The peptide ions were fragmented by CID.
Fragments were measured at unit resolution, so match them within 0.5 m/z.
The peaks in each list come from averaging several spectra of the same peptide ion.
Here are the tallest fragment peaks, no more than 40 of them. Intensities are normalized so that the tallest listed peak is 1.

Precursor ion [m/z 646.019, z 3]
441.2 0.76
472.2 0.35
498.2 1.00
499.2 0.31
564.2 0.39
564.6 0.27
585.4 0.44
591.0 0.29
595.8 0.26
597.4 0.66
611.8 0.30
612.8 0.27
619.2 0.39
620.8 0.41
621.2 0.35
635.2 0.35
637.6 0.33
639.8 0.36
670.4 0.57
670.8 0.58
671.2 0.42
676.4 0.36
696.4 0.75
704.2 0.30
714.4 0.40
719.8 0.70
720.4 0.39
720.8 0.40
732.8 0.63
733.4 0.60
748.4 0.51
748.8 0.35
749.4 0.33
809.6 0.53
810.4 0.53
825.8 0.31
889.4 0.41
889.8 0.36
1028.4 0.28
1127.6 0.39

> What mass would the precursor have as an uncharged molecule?
Result 1935.035 Da; calc: (m/z − 1.00728) × 3.

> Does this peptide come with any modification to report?
None.

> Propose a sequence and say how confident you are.
SAEALLEANEVLVVGFFK, probability 0.99

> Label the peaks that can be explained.
y3 = 441.2, y4 = 498.2, y5 = 597.4, y6 = 696.4, y7 = 809.6, y12^2+ = 676.4, y13^2+ = 732.8, y16^2+ = 889.4, b5 = 472.2, b6 = 585.4, b7 = 714.4, b10 = 1028.4, b11 = 1127.6, b11^2+ = 564.2, b12^2+ = 620.8, b13^2+ = 670.4, b14^2+ = 719.8, b15^2+ = 748.4, y11^2+ or b12-H2O^2+ = 611.8, y4 13C = 499.2

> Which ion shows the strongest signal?
m/z 498.2 corresponds to y4, i.e. the last 4 residues (GFFK), charge 1+.

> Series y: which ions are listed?
y3, y4, y5, y6, y7, y12, y13 and y16.

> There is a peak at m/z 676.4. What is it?
Peak at m/z 676.4, assigned y12^2+: the last 12 residues (EANEVLVVGFFK), charge 2+.